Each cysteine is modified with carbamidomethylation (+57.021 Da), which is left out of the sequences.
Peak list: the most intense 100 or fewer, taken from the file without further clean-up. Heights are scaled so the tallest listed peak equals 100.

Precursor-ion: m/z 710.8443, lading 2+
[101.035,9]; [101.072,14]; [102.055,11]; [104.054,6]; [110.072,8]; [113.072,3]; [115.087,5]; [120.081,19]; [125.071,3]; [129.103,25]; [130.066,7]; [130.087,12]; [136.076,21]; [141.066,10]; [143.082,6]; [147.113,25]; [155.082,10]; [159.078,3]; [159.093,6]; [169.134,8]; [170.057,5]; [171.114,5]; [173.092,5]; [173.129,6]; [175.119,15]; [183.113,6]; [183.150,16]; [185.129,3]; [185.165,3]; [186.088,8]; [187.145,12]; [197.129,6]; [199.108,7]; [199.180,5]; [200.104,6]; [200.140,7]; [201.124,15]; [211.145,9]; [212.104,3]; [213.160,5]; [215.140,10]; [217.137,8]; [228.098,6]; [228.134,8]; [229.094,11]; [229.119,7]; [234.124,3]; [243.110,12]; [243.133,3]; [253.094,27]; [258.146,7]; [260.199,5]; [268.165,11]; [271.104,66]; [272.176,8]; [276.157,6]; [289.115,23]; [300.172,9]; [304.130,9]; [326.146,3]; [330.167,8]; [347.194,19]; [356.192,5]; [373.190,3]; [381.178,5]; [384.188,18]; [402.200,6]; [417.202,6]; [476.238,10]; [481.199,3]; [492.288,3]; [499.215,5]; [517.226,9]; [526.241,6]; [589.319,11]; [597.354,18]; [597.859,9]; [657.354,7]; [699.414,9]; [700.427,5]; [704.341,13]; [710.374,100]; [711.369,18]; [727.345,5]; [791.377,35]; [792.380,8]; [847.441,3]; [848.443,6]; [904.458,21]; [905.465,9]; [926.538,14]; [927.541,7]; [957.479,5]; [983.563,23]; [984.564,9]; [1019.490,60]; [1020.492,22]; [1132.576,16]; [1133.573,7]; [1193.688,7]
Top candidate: (carb)-GSTLDLSDLEAEK (secure, 99%)
Theoretical neutral mass: 1419.6729 Da; Precursor error: +0.8 ppm; Matched intensity: 41%; Protein: Stearoyl-CoA desaturase (SCD, O00767); Neutral mass: 1419.674 Da; Residues whose order the peaks leave open: S2-T3
Ions assigned:
147.113  y1
276.157  y2
347.194  y3
476.238  y4
589.319  y5
704.341  y6
791.377  y7
904.458  y8
1019.490  y9
1132.576  y10
101.035  b1
289.115  b3
402.200  b4
517.226  b5
129.103  y1-H2O
130.087  y1-NH3
258.146  y2-H2O
330.167  y3-NH3
170.057  b2-H2O
271.104  b3-H2O
384.188  b4-H2O
499.215  b5-H2O
417.202  internal STLD
102.055  imm E
792.380  y7 iso1
905.465  y8 iso1
1020.492  y9 iso1
1133.573  y10 iso1

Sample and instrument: organism=Homo sapiens. Sample details: material: cell line; strain: IGROV1CP. The protease used was trypsin. For these spectra the fragmentation method was HCD.